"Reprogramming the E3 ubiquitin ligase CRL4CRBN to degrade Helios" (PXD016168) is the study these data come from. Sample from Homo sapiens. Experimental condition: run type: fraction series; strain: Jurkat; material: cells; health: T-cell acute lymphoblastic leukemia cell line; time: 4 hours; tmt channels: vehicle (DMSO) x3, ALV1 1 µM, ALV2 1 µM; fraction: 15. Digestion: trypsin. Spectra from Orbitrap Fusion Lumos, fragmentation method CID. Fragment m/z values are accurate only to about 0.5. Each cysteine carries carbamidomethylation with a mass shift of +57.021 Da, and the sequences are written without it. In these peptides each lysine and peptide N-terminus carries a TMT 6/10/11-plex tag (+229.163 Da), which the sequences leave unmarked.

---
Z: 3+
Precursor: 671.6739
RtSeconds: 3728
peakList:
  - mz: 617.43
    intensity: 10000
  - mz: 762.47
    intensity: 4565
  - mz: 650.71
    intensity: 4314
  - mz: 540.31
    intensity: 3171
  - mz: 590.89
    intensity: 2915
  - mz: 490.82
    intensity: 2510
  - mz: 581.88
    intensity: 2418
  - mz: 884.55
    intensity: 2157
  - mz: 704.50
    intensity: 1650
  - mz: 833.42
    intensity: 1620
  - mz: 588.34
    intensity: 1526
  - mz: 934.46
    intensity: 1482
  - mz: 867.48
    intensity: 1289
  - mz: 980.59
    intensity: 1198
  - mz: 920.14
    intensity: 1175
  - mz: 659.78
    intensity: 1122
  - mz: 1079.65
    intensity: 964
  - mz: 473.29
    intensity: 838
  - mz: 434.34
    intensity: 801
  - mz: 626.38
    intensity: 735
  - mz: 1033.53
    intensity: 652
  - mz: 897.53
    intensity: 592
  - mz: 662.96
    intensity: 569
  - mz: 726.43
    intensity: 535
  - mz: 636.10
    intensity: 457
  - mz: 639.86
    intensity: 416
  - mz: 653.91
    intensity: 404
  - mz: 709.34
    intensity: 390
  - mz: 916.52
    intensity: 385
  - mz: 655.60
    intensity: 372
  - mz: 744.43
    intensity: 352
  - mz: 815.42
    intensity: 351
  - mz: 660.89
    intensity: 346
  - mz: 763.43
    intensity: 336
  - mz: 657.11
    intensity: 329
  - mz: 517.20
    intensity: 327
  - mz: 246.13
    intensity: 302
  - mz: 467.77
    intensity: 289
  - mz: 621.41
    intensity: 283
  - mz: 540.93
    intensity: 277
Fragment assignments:
y2	246.13
b6(2+)	434.34
y9(2+)	467.77
y4	473.29
b7(2+)	490.82
y10(2+)	517.20
b8(2+)	540.31
b9-H2O(2+)	581.88
y5	588.34
b9(2+)	590.89
b10-H2O(2+)	617.43
b10(2+)	626.38
y12(2+)	655.60
b5 or b12-H2O(2+)	704.50
y7-H2O	744.43
y7	762.47
y7 M+1	763.43
y8-H2O	815.42
y8	833.42
b6	867.48
b15(2+)	884.55
y9-H2O	916.52
b16(2+)	920.14
y9	934.46
b7	980.59
y10	1033.53
b8	1079.65
Proposed peptide: SGDSQYIVTASSDNLAR 99%
PTMs: only the fixed ones | Bonds covered: 10 of 16 | Species: Homo sapiens | Precursor neutral mass: 2012.000 Da | Peptide ends: one end was not made by the enzyme | Order not fixed by the main ion series: S1-Q5, N14-L15